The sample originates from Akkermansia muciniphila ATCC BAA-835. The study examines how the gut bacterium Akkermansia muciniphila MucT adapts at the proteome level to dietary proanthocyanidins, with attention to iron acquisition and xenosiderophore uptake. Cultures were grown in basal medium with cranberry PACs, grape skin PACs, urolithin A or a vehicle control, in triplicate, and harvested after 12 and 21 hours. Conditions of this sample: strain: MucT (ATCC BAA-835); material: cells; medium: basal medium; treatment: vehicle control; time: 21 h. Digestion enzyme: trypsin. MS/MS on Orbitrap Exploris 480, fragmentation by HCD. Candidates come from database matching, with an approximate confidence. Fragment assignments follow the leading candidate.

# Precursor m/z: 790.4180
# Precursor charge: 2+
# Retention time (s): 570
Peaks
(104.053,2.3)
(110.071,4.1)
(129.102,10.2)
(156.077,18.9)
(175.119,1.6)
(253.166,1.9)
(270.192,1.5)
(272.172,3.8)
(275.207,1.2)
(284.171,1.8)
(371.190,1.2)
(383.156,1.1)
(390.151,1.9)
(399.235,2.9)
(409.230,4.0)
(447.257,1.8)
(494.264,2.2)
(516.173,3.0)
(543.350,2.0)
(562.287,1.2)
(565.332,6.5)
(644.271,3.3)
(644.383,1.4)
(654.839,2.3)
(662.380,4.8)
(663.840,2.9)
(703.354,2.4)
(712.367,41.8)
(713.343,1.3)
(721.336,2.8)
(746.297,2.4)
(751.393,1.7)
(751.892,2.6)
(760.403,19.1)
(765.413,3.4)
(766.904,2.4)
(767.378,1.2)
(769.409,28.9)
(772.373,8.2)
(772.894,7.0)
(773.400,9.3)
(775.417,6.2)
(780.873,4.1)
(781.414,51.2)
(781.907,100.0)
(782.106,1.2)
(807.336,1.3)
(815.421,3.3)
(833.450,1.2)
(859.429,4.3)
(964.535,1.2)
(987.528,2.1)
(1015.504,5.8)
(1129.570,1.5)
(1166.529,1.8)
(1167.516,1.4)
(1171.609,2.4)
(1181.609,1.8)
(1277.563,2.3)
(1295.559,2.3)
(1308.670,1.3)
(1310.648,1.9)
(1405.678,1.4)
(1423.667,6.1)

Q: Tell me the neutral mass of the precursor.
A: 1578.821 Da [(m/z − 1.00728) × 2].

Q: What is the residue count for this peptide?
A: 13 amino acid residues.

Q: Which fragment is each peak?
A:
y1+ +R 175.12
y2+ +P 272.17
y3+ +H 409.23
y4+ +R 565.33
y6+ +AE 765.41
y10+ 1181.61
y11+ +E 1310.65
b2+ +IR 270.19
b3+ +E 399.24
b7+ 815.42
b9+ +AE 1015.50
b10+ +R 1171.61
b11+ +H 1308.67
b11++ 654.84
b2-NH3+ 253.17
prec-H2O++ 781.41
prec-NH3++ 781.91
imm. H 110.07

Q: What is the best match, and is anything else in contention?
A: IRESLSEAERHPR
Posterior probability: 99%
Next best: none

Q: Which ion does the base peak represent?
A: Identity of m/z 781.907: prec-NH3++ - the whole peptide after loss of ammonia.

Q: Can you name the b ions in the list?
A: b2, b3, b7, b9, b10 and b11.

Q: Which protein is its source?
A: Uncharacterized protein (Amuc_1426, B2UKX5), residues 106 to 118.

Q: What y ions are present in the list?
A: y1, y2, y3, y4, y6, y10 and y11.